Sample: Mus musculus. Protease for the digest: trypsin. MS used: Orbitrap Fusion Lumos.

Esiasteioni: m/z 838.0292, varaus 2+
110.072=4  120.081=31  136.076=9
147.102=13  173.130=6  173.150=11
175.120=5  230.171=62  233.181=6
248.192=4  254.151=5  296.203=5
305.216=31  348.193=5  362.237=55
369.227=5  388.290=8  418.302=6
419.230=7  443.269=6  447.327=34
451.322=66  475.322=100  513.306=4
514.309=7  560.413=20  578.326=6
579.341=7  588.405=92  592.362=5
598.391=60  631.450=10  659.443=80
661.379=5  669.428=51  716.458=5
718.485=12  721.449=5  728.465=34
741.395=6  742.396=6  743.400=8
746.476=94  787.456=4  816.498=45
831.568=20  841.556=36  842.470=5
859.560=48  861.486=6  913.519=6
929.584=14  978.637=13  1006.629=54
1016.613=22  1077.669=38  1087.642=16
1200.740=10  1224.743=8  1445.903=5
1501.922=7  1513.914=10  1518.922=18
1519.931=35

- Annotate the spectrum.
  y1 (451.32), y2 (598.39), y3 (669.43), y4 (816.50), y5 (929.58), y6 (1016.61), y7 (1087.64), y8 (1200.74), b1 (362.24), b2 (475.32), b3 (588.41), b4 (659.44), b5 (746.48), b6 (859.56), b7 (1006.63), b8 (1077.67), b9 (1224.74), y8-NH3^2+ (592.36), b5-H2O (728.47), b6-H2O (841.56), a2 (447.33), a3 (560.41), a4 (631.45), a5 (718.49), a6 (831.57), a7 (978.64), internal-SLF (348.19), internal-ASLF (419.23), immonium F (120.08), tag ion (305.22)

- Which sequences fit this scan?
  (tmtpro)-GLLASLFAFK(tmtpro)
ID confidence: 0.99
Other contenders: none